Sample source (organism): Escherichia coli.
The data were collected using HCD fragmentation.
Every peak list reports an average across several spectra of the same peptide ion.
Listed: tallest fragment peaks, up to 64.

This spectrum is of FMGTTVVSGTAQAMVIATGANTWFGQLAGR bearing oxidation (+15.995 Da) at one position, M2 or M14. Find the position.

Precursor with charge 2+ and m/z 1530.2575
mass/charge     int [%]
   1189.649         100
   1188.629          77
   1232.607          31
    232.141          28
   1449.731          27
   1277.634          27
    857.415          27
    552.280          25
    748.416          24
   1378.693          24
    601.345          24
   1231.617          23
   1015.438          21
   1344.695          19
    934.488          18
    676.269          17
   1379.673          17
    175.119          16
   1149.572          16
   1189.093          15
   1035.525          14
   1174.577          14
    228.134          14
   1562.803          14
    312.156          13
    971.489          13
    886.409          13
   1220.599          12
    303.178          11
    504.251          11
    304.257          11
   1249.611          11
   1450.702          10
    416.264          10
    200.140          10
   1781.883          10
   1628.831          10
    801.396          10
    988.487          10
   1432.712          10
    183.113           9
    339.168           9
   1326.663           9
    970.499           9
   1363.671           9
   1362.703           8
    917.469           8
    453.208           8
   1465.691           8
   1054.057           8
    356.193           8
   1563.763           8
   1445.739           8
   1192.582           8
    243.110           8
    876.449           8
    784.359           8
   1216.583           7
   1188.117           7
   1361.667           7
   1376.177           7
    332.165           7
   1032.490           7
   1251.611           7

Placement on M14 fits b(13) at 1251.611 and y(27)^2 at 1362.703; placement on M2 does not. The modification is on M14: FMGTTVVSGTAQAM(+15.99)VIATGANTWFGQLAGR.

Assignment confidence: 90%
Also possible: FM(+15.99)GTTVVSGTAQAMVIATGANTWFGQLAGR, probability 10%
Labelled peaks, taking the likeliest candidate: 175.119 is y(1), 232.141 is y(2), 243.110 is internal-GAN, 303.178 is y(3), 416.264 is y(4), 601.345 is y(6), 748.416 is y(7), 917.469 is y(8)-NH3, 934.488 is y(8), 1035.525 is y(9), 1149.572 is y(10), 1220.599 is y(11), 1251.611 is b(13), 1277.634 is y(12), 1361.667 is y(13)-NH3, 1362.703 is y(27)^2, 1378.693 is y(13), 1379.673 is y(13) isotope, 1432.712 is y(14)-NH3, 1449.731 is y(14), 1562.803 is y(15)